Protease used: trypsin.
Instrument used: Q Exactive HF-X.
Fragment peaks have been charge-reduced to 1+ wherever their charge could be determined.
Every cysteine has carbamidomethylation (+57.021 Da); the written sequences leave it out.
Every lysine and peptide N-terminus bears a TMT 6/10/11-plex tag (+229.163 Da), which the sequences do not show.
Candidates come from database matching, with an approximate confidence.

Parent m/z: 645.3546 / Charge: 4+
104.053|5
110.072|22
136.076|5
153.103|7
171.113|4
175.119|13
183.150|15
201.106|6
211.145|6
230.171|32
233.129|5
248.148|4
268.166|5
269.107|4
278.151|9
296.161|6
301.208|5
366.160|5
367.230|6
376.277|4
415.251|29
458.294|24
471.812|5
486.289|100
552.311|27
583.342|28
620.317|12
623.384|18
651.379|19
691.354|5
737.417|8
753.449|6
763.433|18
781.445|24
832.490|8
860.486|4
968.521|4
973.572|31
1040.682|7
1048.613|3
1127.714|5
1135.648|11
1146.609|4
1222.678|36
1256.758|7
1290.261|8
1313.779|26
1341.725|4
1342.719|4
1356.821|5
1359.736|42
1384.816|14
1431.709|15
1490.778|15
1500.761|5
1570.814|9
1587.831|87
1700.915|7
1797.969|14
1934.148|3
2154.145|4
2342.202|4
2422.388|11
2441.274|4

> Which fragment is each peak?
{"immonium M": 104.053, "immonium H": 110.072, "immonium Y": 136.076, "y_1+": 175.119, "internal-PL-CO": 183.150, "internal-PL": 211.145, "tag ion": 230.171, "internal-MH": 269.107, "internal-PPT-H2O": 278.151, "internal-PPT": 296.161, "b_1+": 301.208, "internal-PMH": 366.160, "b_2+": 415.251, "a_3+": 458.294, "b_3+": 486.289, "b_4+": 583.342, "y_5+": 620.317, "y_6+": 691.354, "a_6+": 753.449, "b_6-H2O+": 763.433, "b_6+": 781.445, "b_7-H2O+": 860.486, "b_8-H2O+": 973.572, "y_7+": 1048.613, "y_8+": 1135.648, "y_9+": 1222.678, "y_10-H2O+": 1341.725, "y_10-NH3+": 1342.719, "y_10+": 1359.736, "y_11+": 1490.778, "y_12-NH3+": 1570.814, "y_12+": 1587.831, "y_13+": 1700.915, "y_14+": 1797.969}

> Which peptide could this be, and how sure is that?
ANAPPTPLPMHSSKAPAYNR, probability 99%